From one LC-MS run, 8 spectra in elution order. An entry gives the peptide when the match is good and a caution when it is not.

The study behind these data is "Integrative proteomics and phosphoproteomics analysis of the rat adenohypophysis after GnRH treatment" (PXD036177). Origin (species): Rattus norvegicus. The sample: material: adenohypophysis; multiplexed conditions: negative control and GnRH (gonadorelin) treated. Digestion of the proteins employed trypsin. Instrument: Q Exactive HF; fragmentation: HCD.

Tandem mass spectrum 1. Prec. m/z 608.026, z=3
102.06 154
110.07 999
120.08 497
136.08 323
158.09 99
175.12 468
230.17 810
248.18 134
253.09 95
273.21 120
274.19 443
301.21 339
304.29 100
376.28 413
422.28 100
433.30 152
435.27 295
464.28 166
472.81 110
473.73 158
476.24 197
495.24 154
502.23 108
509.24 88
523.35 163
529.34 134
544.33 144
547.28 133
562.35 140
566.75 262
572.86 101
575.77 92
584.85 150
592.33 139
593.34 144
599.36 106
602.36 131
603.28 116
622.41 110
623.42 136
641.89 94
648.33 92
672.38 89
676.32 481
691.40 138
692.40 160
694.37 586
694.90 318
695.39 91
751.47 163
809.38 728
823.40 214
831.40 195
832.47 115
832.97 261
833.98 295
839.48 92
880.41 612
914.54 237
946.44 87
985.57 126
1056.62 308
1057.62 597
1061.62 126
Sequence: (+229.16)-K(+229.16)AGQTLSQDLFR (0.90)
Molecular formula: C75[13C]8H138N20[15N]2O23
Calculated monoisotopic mass: 1821.0514 Da
Measured neutral mass: 1821.056 Da
What each peak is:
102.06 154 unknown
110.07 999 unknown
120.08 497 imm F
136.08 323 unknown
158.09 99 y1-NH3
175.12 468 y1
230.17 810 tag ion
248.18 134 unknown
253.09 95 unknown
273.21 120 unknown
274.19 443 unknown
301.21 339 unknown
304.29 100 unknown
376.28 413 unknown
422.28 100 b4^2
433.30 152 unknown
435.27 295 y3
464.28 166 unknown
472.81 110 b5^2
473.73 158 unknown
476.24 197 unknown
495.24 154 unknown
502.23 108 unknown
509.24 88 unknown
523.35 163 unknown
529.34 134 b6^2
544.33 144 unknown
547.28 133 unknown
562.35 140 unknown
566.75 262 unknown
572.86 101 b7^2
575.77 92 unknown
584.85 150 unknown
592.33 139 unknown
593.34 144 unknown
599.36 106 unknown
602.36 131 prec-NH3^3
603.28 116 unknown
622.41 110 unknown
623.42 136 unknown
641.89 94 unknown
648.33 92 unknown
672.38 89 unknown
676.32 481 unknown
691.40 138 unknown
692.40 160 unknown
694.37 586 unknown
694.90 318 unknown
695.39 91 unknown
751.47 163 unknown
809.38 728 unknown
823.40 214 unknown
831.40 195 unknown
832.47 115 unknown
832.97 261 unknown
833.98 295 unknown
839.48 92 unknown
880.41 612 unknown
914.54 237 unknown
946.44 87 unknown
985.57 126 unknown
1056.62 308 unknown
1057.62 597 unknown
1061.62 126 unknown

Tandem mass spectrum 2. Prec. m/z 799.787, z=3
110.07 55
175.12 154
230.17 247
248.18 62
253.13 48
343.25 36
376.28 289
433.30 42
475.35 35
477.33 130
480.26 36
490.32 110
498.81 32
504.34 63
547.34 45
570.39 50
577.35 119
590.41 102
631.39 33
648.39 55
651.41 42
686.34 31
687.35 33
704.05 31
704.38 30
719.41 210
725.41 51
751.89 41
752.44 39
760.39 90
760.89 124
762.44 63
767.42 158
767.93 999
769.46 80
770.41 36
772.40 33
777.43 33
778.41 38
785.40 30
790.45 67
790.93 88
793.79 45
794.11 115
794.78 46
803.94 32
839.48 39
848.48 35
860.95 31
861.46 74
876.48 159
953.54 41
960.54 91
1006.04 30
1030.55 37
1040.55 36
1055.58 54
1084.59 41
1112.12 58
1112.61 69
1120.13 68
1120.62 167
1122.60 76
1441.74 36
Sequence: (+229.16)-K(+229.16)EEDC(+57.02)K(+229.16)EYVAAVLR (0.90)
Molecular formula: C97[13C]12H180N23[15N]3O31S
Calculated monoisotopic mass: 2396.3342 Da
Measured neutral mass: 2396.339 Da
What each peak is:
110.07 55 unknown
175.12 154 y1
230.17 247 tag ion
248.18 62 unknown
253.13 48 unknown
343.25 36 unknown
376.28 289 unknown
433.30 42 unknown
475.35 35 unknown
477.33 130 unknown
480.26 36 unknown
490.32 110 unknown
498.81 32 unknown
504.34 63 unknown
547.34 45 unknown
570.39 50 unknown
577.35 119 unknown
590.41 102 unknown
631.39 33 unknown
648.39 55 unknown
651.41 42 unknown
686.34 31 unknown
687.35 33 unknown
704.05 31 unknown
704.38 30 unknown
719.41 210 y10^2
725.41 51 unknown
751.89 41 unknown
752.44 39 unknown
760.39 90 unknown
760.89 124 unknown
762.44 63 unknown
767.42 158 unknown
767.93 999 unknown
769.46 80 unknown
770.41 36 unknown
772.40 33 unknown
777.43 33 unknown
778.41 38 unknown
785.40 30 unknown
790.45 67 unknown
790.93 88 unknown
793.79 45 prec-H2O^3
794.11 115 prec-NH3^3
794.78 46 unknown
803.94 32 b7^2
839.48 39 unknown
848.48 35 unknown
860.95 31 unknown
861.46 74 unknown
876.48 159 b8-H2O^2
953.54 41 unknown
960.54 91 b4
1006.04 30 b11^2
1030.55 37 unknown
1040.55 36 unknown
1055.58 54 b12^2
1084.59 41 unknown
1112.12 58 b13^2
1112.61 69 unknown
1120.13 68 unknown
1120.62 167 unknown
1122.60 76 unknown
1441.74 36 unknown

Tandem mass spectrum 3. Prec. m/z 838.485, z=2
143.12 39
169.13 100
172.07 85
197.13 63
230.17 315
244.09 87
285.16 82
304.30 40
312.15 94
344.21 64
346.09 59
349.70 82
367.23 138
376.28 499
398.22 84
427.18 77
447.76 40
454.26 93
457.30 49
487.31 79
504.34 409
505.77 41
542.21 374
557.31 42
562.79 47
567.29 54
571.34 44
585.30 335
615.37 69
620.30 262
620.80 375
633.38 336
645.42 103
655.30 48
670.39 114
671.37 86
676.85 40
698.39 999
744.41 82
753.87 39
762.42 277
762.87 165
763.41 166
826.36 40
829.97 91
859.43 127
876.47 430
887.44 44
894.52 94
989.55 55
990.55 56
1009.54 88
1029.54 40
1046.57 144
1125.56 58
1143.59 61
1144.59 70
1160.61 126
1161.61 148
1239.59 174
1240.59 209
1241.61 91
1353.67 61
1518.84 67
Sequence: (+229.16)-NLNSC(+57.02)LQQLK(+229.16) (0.40) or (+229.16)-NLNSC(+57.02)LQLQK(+229.16) (0.10)
These differ by one swap of neighbours.
Measured neutral mass: 1674.955 Da
What each peak is, assuming the first:
143.12 39 unknown
169.13 100 unknown
172.07 85 unknown
197.13 63 unknown
230.17 315 tag ion
244.09 87 unknown
285.16 82 unknown
304.30 40 unknown
312.15 94 unknown
344.21 64 b1
346.09 59 unknown
349.70 82 unknown
367.23 138 unknown
376.28 499 y1
398.22 84 unknown
427.18 77 unknown
447.76 40 unknown
454.26 93 unknown
457.30 49 b2
487.31 79 unknown
504.34 409 unknown
505.77 41 unknown
542.21 374 unknown
557.31 42 unknown
562.79 47 unknown
567.29 54 unknown
571.34 44 b3
585.30 335 unknown
615.37 69 unknown
620.30 262 unknown
620.80 375 unknown
633.38 336 unknown
645.42 103 unknown
655.30 48 unknown
670.39 114 unknown
671.37 86 unknown
676.85 40 unknown
698.39 999 unknown
744.41 82 unknown
753.87 39 unknown
762.42 277 unknown
762.87 165 unknown
763.41 166 unknown
826.36 40 unknown
829.97 91 prec-NH3^2
859.43 127 unknown
876.47 430 unknown
887.44 44 unknown
894.52 94 unknown
989.55 55 unknown
990.55 56 unknown
1009.54 88 unknown
1029.54 40 unknown
1046.57 144 unknown
1125.56 58 unknown
1143.59 61 unknown
1144.59 70 unknown
1160.61 126 unknown
1161.61 148 unknown
1239.59 174 unknown
1240.59 209 unknown
1241.61 91 unknown
1353.67 61 unknown
1518.84 67 unknown

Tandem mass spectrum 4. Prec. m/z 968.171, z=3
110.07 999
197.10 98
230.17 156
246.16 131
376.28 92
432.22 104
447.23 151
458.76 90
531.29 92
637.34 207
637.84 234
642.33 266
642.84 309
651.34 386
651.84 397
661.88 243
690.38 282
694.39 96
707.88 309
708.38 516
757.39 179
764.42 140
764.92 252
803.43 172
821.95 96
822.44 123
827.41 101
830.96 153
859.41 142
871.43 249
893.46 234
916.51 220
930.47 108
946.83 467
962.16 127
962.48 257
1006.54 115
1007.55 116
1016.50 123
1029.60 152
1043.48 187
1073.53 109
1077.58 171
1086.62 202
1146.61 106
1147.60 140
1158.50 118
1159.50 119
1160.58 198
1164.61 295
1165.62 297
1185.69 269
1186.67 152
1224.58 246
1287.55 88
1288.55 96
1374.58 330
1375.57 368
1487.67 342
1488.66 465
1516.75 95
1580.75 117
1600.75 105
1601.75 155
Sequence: (+229.16)-AGSNMLLIGVHGPTTPC(+57.02)EEVSM(+15.99)K(+229.16) (0.90)
Molecular formula: C118[13C]8H210N30[15N]2O39S3
Calculated monoisotopic mass: 2901.4804 Da
Measured neutral mass: 2901.491 Da
What each peak is:
110.07 999 imm H
197.10 98 unknown
230.17 156 tag ion
246.16 131 unknown
376.28 92 y1
432.22 104 unknown
447.23 151 unknown
458.76 90 unknown
531.29 92 unknown
637.34 207 unknown
637.84 234 unknown
642.33 266 unknown
642.84 309 unknown
651.34 386 unknown
651.84 397 unknown
661.88 243 b11^2
690.38 282 b12^2
694.39 96 unknown
707.88 309 unknown
708.38 516 unknown
757.39 179 unknown
764.42 140 unknown
764.92 252 unknown
803.43 172 b6
821.95 96 unknown
822.44 123 unknown
827.41 101 y13-CH4SO^2
830.96 153 b15-H2O^2
859.41 142 y13^2
871.43 249 unknown
893.46 234 unknown
916.51 220 b7
930.47 108 unknown
946.83 467 prec-CH4SO^3
962.16 127 unknown
962.48 257 unknown
1006.54 115 unknown
1007.55 116 unknown
1016.50 123 unknown
1029.60 152 b8
1043.48 187 unknown
1073.53 109 unknown
1077.58 171 unknown
1086.62 202 b9
1146.61 106 unknown
1147.60 140 unknown
1158.50 118 unknown
1159.50 119 unknown
1160.58 198 y8-CH4SO
1164.61 295 unknown
1165.62 297 unknown
1185.69 269 b10
1186.67 152 unknown
1224.58 246 y8
1287.55 88 unknown
1288.55 96 unknown
1374.58 330 unknown
1375.57 368 unknown
1487.67 342 unknown
1488.66 465 unknown
1516.75 95 y12-CH4SO
1580.75 117 y12
1600.75 105 unknown
1601.75 155 unknown
Looks chimeric with: (+229.16)-EVSYNALASHIISEDGDNPEVGEAR/3 at m/z 967.81, with y2 246.16, y4 432.22, y5 531.29, b4 708.38, y7 757.39, y8 871.43, b6 893.46, b7 1006.54, y10 1043.48, b8 1077.58, y11 1158.50, b9 1164.61, y12 1287.55, y13 1374.58, y14 1487.67, y15 1600.75

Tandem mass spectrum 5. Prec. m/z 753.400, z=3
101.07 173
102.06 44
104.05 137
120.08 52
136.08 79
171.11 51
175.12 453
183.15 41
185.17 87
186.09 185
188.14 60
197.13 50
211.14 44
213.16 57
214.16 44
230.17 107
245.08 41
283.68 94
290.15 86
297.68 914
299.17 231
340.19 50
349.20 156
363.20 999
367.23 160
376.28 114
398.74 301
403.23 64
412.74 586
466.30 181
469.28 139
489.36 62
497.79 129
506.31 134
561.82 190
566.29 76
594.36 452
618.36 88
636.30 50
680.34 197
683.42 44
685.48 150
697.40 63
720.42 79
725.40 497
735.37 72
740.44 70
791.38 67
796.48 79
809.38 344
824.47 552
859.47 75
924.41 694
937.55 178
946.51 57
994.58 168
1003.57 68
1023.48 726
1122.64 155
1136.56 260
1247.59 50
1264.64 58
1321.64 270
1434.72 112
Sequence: (+229.16)-HVQMVLGQLVDENYLDR (0.99)
Molecular formula: C96[13C]4H161N26[15N]O30S
Calculated monoisotopic mass: 2257.1728 Da
Measured neutral mass: 2257.178 Da
What each peak is:
101.07 173 imm Q
102.06 44 imm E
104.05 137 imm M
120.08 52 unknown
136.08 79 imm Y
171.11 51 internal-LG
175.12 453 y1
183.15 41 unknown
185.17 87 internal-VL-CO
186.09 185 internal-GQ
188.14 60 unknown
197.13 50 unknown
211.14 44 unknown
213.16 57 internal-VL
214.16 44 unknown
230.17 107 tag ion
245.08 41 internal-DE
283.68 94 unknown
290.15 86 y2
297.68 914 b3^2
299.17 231 internal-LGQ
340.19 50 unknown
349.20 156 unknown
363.20 999 b4^2
367.23 160 b1
376.28 114 unknown
398.74 301 unknown
403.23 64 y3
412.74 586 b5^2
466.30 181 b2
469.28 139 b6^2
489.36 62 unknown
497.79 129 b7^2
506.31 134 unknown
561.82 190 b8^2
566.29 76 y4
594.36 452 b3
618.36 88 b9^2
636.30 50 unknown
680.34 197 y5
683.42 44 unknown
685.48 150 unknown
697.40 63 a4
720.42 79 unknown
725.40 497 b4
735.37 72 unknown
740.44 70 unknown
791.38 67 y6-H2O
796.48 79 a5
809.38 344 y6
824.47 552 b5
859.47 75 unknown
924.41 694 y7
937.55 178 b6
946.51 57 unknown
994.58 168 b7
1003.57 68 unknown
1023.48 726 y8
1122.64 155 b8
1136.56 260 y9
1247.59 50 y10-NH3
1264.64 58 unknown
1321.64 270 y11
1434.72 112 y12

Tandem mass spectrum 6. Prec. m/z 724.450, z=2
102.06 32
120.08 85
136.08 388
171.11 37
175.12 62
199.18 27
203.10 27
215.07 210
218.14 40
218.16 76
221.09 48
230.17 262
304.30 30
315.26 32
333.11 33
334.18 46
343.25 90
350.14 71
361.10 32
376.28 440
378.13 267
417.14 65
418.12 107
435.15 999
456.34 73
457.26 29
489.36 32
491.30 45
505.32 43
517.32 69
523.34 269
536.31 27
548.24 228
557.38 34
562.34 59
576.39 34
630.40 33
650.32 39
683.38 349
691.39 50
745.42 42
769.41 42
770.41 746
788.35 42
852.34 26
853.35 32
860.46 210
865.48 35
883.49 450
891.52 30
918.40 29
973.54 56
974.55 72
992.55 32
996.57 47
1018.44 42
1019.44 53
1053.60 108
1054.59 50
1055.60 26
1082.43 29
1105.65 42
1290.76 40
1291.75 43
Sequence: (+229.16)-LLTSLWEK(+229.16) (0.90)
Molecular formula: C63[13C]8H116N12[15N]2O17
Calculated monoisotopic mass: 1446.8852 Da
Measured neutral mass: 1446.885 Da
What each peak is:
102.06 32 imm E
120.08 85 unknown
136.08 388 unknown
171.11 37 unknown
175.12 62 unknown
199.18 27 unknown
203.10 27 unknown
215.07 210 unknown
218.14 40 unknown
218.16 76 unknown
221.09 48 unknown
230.17 262 tag ion
304.30 30 unknown
315.26 32 a1
333.11 33 unknown
334.18 46 unknown
343.25 90 b1
350.14 71 unknown
361.10 32 unknown
376.28 440 y1
378.13 267 unknown
417.14 65 unknown
418.12 107 unknown
435.15 999 unknown
456.34 73 b2
457.26 29 unknown
489.36 32 unknown
491.30 45 unknown
505.32 43 y2
517.32 69 unknown
523.34 269 unknown
536.31 27 unknown
548.24 228 unknown
557.38 34 b3
562.34 59 unknown
576.39 34 unknown
630.40 33 unknown
650.32 39 unknown
683.38 349 unknown
691.39 50 y3
745.42 42 unknown
769.41 42 unknown
770.41 746 unknown
788.35 42 unknown
852.34 26 unknown
853.35 32 unknown
860.46 210 unknown
865.48 35 unknown
883.49 450 unknown
891.52 30 y5
918.40 29 unknown
973.54 56 unknown
974.55 72 y6-H2O
992.55 32 y6
996.57 47 unknown
1018.44 42 unknown
1019.44 53 unknown
1053.60 108 unknown
1054.59 50 unknown
1055.60 26 unknown
1082.43 29 unknown
1105.65 42 y7
1290.76 40 unknown
1291.75 43 unknown
Looks chimeric with: (+229.16)-SSLLDDLLTESEDM(+15.99)AQR/3 at m/z 723.36, with y1 175.12, b3 517.32, b4 630.40, b6 860.46, b7 973.54

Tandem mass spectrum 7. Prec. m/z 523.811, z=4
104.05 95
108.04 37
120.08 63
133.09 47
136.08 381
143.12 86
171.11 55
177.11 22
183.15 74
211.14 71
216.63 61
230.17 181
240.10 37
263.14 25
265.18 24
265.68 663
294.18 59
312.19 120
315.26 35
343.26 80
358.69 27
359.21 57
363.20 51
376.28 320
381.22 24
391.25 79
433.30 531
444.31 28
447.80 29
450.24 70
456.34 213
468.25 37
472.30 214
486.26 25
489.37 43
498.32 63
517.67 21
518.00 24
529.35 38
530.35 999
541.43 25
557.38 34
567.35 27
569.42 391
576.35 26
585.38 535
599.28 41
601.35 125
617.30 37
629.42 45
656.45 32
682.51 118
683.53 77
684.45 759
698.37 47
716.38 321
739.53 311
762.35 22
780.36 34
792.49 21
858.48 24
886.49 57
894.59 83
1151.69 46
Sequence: (+229.16)-ELLVPLTSSMYVPGK(+229.16) (0.99)
Molecular formula: C91[13C]8H164N18[15N]2O26S
Calculated monoisotopic mass: 2091.2055 Da
Measured neutral mass: 2091.215 Da
What each peak is:
104.05 95 imm M
108.04 37 unknown
120.08 63 unknown
133.09 47 unknown
136.08 381 imm Y
143.12 86 unknown
171.11 55 unknown
177.11 22 unknown
183.15 74 internal-PL-CO
211.14 71 internal-PL
216.63 61 unknown
230.17 181 tag ion
240.10 37 unknown
263.14 25 internal-YV
265.18 24 unknown
265.68 663 y3^2
294.18 59 internal-PLT-H2O
312.19 120 internal-PLT
315.26 35 unknown
343.26 80 unknown
358.69 27 unknown
359.21 57 b1
363.20 51 unknown
376.28 320 y1
381.22 24 unknown
391.25 79 unknown
433.30 531 y2
444.31 28 a2
447.80 29 unknown
450.24 70 unknown
456.34 213 unknown
468.25 37 unknown
472.30 214 b2
486.26 25 internal-PLTSS
489.37 43 unknown
498.32 63 unknown
517.67 21 unknown
518.00 24 unknown
529.35 38 unknown
530.35 999 y3
541.43 25 unknown
557.38 34 a3
567.35 27 unknown
569.42 391 unknown
576.35 26 unknown
585.38 535 b3
599.28 41 unknown
601.35 125 unknown
617.30 37 internal-PLTSSM
629.42 45 y4
656.45 32 unknown
682.51 118 unknown
683.53 77 unknown
684.45 759 b4
698.37 47 unknown
716.38 321 unknown
739.53 311 unknown
762.35 22 unknown
780.36 34 unknown
792.49 21 y5
858.48 24 unknown
886.49 57 unknown
894.59 83 b6
1151.69 46 b9-H2O

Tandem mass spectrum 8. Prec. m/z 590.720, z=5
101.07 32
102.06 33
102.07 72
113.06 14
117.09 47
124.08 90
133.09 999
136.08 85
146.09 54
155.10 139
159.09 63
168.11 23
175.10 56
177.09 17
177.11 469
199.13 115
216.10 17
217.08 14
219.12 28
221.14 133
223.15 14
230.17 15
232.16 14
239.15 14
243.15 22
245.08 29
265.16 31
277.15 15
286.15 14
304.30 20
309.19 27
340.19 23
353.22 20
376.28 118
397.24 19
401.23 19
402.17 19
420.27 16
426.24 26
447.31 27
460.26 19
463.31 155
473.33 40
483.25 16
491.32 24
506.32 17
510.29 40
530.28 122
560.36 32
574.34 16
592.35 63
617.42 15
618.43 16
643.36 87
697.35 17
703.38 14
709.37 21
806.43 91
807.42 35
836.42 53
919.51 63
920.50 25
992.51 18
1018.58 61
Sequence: (+229.16)-GNEIYLVWSQLPSLQGVDEESK(+229.16) (0.99)
Molecular formula: C127[13C]8H211N29[15N]2O42
Calculated monoisotopic mass: 2948.5537 Da
Measured neutral mass: 2948.564 Da
What each peak is:
101.07 32 imm Q
102.06 33 imm E
102.07 72 unknown
113.06 14 unknown
117.09 47 unknown
124.08 90 unknown
133.09 999 unknown
136.08 85 imm Y
146.09 54 unknown
155.10 139 unknown
159.09 63 imm W
168.11 23 unknown
175.10 56 unknown
177.09 17 unknown
177.11 469 unknown
199.13 115 unknown
216.10 17 unknown
217.08 14 unknown
219.12 28 unknown
221.14 133 unknown
223.15 14 y2-H2O^2
230.17 15 tag ion
232.16 14 y2^2
239.15 14 unknown
243.15 22 unknown
245.08 29 unknown
265.16 31 unknown
277.15 15 unknown
286.15 14 unknown
304.30 20 unknown
309.19 27 unknown
340.19 23 unknown
353.22 20 unknown
376.28 118 y1
397.24 19 unknown
401.23 19 b2
402.17 19 internal-WSQ
420.27 16 unknown
426.24 26 internal-SQLP
447.31 27 unknown
460.26 19 unknown
463.31 155 y2
473.33 40 unknown
483.25 16 internal-PSLQG
491.32 24 unknown
506.32 17 unknown
510.29 40 unknown
530.28 122 b3
560.36 32 unknown
574.34 16 y3-H2O
592.35 63 y3
617.42 15 unknown
618.43 16 unknown
643.36 87 b4
697.35 17 unknown
703.38 14 y4-H2O
709.37 21 y11^2
806.43 91 b5
807.42 35 unknown
836.42 53 y5
919.51 63 b6
920.50 25 unknown
992.51 18 y7
1018.58 61 b7